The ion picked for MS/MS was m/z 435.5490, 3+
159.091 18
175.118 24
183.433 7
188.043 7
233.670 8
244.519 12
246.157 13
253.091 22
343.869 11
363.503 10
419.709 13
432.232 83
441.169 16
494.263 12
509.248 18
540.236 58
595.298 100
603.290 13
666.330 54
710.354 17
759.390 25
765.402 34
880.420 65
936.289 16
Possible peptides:
1) VSTHDVAYWAR	very high, 99%
Modifications: none
Error: -4.4 ppm
Matched intensity: 82%
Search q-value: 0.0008
Protein match: Alpha,alpha-trehalose-phosphate synthase [UDP-forming] 5 (TPS5, O23617)
Species: Arabidopsis thaliana
Fragment ions:
y1 +R	175.118
y2 +A	246.157
y3 +W	432.232
y4 +Y	595.298
y5 +A	666.330
y6 +V	765.402
y7 +D	880.420
y8++ +H	509.248
y10++ +ST	603.290
b5	540.236
b7 +VA	710.354
internal HD	253.091
internal STHD	441.169
imm. W	159.091

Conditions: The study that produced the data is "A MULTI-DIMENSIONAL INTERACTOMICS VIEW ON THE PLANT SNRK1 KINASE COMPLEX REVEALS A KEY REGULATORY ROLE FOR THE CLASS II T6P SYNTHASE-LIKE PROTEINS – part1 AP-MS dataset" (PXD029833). Source species: Arabidopsis thaliana. Digest: trypsin.